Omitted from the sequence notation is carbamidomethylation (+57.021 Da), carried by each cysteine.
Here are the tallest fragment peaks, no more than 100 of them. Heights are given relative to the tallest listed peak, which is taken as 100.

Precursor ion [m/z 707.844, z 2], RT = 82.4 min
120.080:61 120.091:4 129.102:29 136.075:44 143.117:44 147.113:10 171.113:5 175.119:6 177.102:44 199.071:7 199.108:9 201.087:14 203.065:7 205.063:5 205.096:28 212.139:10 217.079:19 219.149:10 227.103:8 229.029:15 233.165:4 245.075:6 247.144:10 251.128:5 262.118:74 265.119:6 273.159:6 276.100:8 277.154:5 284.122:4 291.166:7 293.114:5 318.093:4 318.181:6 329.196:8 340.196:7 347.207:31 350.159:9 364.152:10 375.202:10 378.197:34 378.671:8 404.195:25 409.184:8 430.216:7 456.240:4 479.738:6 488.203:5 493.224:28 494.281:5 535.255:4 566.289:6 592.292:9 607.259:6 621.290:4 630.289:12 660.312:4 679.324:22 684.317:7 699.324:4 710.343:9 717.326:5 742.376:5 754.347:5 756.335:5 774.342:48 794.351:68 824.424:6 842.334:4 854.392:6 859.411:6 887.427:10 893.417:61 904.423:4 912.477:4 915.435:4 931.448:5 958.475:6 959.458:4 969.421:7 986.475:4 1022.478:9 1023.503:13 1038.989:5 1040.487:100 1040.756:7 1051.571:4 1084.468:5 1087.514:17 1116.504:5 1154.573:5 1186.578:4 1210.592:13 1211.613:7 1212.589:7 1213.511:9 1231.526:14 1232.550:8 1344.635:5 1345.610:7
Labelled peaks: {"imm F": 120.080, "y1-H2O+": 129.102, "GI-CO internal": 143.117, "y1+": 147.113, "GI internal": 171.113, "a2+": 177.102, "DS internal": 203.065, "b2+": 205.096, "FV-CO internal": 219.149, "FV internal": 247.144, "b3+": 262.118, "y3+": 291.166, "FGI internal": 318.181, "a4+": 347.207, "b4+": 375.202, "y4+": 378.197, "y5+": 493.224, "y6+": 592.292, "y7+": 679.324, "parent-NH3++": 699.324, "y8+": 794.351, "y9+": 893.417, "y10-H2O+": 1022.478, "y10+": 1040.487, "y12+": 1210.592}
Plausible peptides: {"GFGIFVDSVDSGSK": 0.99}
Elemental formula: C63H95N15O22 | Monoisotopic mass: 1413.6776 Da | Matched intensity: 54% | Cleavages seen: 11 of 13 | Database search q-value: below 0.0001 | Neutral mass: 1413.673 Da | Order not shown by the fragments: G1-F2, G12-S13
Another precursor seems to contribute: KM(+15.99)GAPESGLAEYLFDKHTLGDSDNES [z=4] - b4+ 404.195, b6+ 630.289, b7+ 717.326, b8+ 774.342, b9+ 887.427

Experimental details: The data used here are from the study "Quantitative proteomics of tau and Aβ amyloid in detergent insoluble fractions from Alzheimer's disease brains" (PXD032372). Source organism: Homo sapiens. Sample details: material: frontal cortex; clinical group: Alzheimer's disease. Protease for the digest: trypsin. Fragmentation by HCD; spectra measured on Orbitrap Eclipse.